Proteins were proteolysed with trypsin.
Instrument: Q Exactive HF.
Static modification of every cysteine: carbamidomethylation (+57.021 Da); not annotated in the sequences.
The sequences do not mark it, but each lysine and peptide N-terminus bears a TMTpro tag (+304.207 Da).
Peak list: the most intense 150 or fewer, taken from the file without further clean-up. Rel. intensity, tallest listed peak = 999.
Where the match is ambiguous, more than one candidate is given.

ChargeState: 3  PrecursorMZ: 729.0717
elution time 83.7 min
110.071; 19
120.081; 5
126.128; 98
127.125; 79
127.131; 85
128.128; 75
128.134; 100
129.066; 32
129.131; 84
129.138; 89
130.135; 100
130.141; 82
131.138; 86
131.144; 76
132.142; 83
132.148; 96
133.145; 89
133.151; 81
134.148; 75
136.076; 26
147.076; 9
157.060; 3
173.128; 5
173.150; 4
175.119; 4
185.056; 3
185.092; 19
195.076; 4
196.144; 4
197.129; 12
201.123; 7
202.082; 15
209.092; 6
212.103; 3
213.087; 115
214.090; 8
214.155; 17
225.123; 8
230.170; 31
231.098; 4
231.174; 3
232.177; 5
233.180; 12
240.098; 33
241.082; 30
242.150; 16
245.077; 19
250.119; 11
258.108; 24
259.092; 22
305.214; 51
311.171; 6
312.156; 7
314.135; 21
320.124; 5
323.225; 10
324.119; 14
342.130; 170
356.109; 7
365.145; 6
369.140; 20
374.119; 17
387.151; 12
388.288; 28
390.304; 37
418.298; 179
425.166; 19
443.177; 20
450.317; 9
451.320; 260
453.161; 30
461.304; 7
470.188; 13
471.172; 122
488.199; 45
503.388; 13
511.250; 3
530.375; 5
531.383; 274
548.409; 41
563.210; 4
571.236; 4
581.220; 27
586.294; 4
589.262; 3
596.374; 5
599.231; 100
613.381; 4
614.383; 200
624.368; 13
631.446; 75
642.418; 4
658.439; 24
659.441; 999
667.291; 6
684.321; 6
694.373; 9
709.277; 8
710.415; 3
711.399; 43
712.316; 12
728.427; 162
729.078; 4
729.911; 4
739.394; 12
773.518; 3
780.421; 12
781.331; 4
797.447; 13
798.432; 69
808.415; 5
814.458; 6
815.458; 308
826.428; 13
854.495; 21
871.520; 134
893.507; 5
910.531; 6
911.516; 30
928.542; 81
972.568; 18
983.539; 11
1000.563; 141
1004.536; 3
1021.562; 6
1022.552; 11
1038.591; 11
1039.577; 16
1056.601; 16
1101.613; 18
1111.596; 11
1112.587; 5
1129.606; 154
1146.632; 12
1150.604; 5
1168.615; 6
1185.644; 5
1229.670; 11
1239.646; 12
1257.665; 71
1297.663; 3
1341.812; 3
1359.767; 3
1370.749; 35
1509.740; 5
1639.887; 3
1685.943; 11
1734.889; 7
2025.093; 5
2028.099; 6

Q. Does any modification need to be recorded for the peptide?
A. No, none to report.

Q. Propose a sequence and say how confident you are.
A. LLQPDEEQLSNYK (0.99)

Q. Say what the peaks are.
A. 451.320 is y_1, 614.383 is y_2, 815.458 is y_4, 928.542 is y_5, 1056.601 is y_6, 1185.644 is y_7, 418.298 is b_1, 531.383 is b_2, 659.441 is b_3, 871.520 is b_5, 1000.563 is b_6, 1129.606 is b_7, 1257.665 is b_8, 1370.749 is b_9, 1734.889 is b_12, 596.374 is y_2-H2O, 710.415 is y_3-H2O, 711.399 is y_3-NH3, 797.447 is y_4-H2O, 798.432 is y_4-NH3, 910.531 is y_5-H2O, 911.516 is y_5-NH3, 1038.591 is y_6-H2O, 1039.577 is y_6-NH3, 1168.615 is y_7-NH3, 1297.663 is y_8-NH3, 1509.740 is y_10-NH3, 642.418 is b_3-NH3, 854.495 is b_5-NH3, 983.539 is b_6-NH3, 1111.596 is b_7-H2O, 1239.646 is b_8-H2O, 390.304 is a_1, 503.388 is a_2, 631.446 is a_3, 972.568 is a_6, 1101.613 is a_7, 1229.670 is a_8, 173.128 is int(LS-CO), 185.092 is int(PD-CO), 201.123 is int(LS), 202.082 is int(SN), 213.087 is int(PD), 214.155 is int(LQ-CO), 231.098 is int(EE-CO), 240.098 is int(EQ-H2O), 241.082 is int(EE-H2O), 242.150 is int(LQ), 245.077 is int(DE), 258.108 is int(EQ), 259.092 is int(EE), 324.119 is int(PDE-H2O), 342.130 is int(PDE), 356.109 is int(DEE-H2O), 365.145 is int(SNY), 369.140 is int(EEQ-H2O), 374.119 is int(DEE), 387.151 is int(EEQ), 470.188 is int(QPDE), 471.172 is int(PDEE), 599.231 is int(PDEEQ), 712.316 is int(PDEEQL), 136.076 is imm. Y, 305.214 is whole tag, 126.128 is reporter, 127.125 is reporter, 127.131 is reporter, 128.128 is reporter, 128.134 is reporter, 129.131 is reporter, 129.138 is reporter, 130.135 is reporter, 130.141 is reporter, 131.138 is reporter, 131.144 is reporter, 132.142 is reporter, 132.148 is reporter, 133.145 is reporter, 133.151 is reporter, 134.148 is reporter, 214.090 is int(PD) M+1

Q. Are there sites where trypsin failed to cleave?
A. No missed cleavages.

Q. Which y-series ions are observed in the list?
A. y1, y2, y4, y5, y6 and y7.

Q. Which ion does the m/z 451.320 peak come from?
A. m/z 451.320 is identified as y_1, representing the last residue (K), charge 1+.